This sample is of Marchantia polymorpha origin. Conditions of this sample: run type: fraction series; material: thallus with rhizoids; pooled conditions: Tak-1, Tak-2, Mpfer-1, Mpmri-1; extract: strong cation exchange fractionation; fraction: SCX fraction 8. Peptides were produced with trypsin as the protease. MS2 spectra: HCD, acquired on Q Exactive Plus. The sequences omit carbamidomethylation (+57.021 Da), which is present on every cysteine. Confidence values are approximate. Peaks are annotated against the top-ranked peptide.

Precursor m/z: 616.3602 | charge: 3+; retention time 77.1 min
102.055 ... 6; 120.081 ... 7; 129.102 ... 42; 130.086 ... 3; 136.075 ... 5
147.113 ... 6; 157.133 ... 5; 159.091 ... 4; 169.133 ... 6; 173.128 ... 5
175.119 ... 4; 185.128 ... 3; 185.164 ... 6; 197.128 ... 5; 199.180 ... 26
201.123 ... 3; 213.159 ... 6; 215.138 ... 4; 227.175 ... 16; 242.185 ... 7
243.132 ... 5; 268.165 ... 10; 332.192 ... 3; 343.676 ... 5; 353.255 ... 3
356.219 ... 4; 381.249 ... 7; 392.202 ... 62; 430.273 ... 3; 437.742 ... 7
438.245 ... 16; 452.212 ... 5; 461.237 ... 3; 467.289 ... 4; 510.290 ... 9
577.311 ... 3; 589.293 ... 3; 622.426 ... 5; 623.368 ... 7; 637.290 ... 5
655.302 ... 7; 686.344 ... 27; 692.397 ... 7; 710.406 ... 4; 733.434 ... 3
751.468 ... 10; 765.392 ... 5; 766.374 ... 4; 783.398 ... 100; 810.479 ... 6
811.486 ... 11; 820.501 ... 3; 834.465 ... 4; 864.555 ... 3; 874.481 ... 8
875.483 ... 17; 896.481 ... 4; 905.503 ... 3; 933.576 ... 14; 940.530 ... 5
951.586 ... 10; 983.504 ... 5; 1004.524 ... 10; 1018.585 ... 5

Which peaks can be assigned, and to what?
147.113 y1 +K, 332.192 y3 +GQ, 461.237 y4 +E, 589.293 y5 +Q, 686.344 y6 +P, 343.676 y6²⁺, 783.398 y7 +P, 392.202 y7²⁺, 896.481 y8 +L, 983.504 y9 +S, 242.185 b2 +LK, 622.426 b6, 751.468 b7 +E, 864.555 b8 +L, 951.586 b9 +S, 129.102 y1-H2O, 130.086 y1-NH3, 765.392 y7-H2O, 766.374 y7-NH3, 933.576 b9-H2O, 467.289 b9-H2O²⁺, 157.133 int AI-CO, 169.133 int PV-CO, 173.128 int LS-CO, 185.128 int AI, 197.128 int PV, 201.123 int LS, 215.138 int IE-CO, 243.132 int IE, 268.165 int PVA, 356.219 int IEL, 381.249 int PVAI, 452.212 int PPQE, 510.290 int PVAIE, 637.290 int PPQEGQ, 102.055 imm. E

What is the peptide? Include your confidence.
* LKPVAIELSLPPQEGQK (confidence 0.99)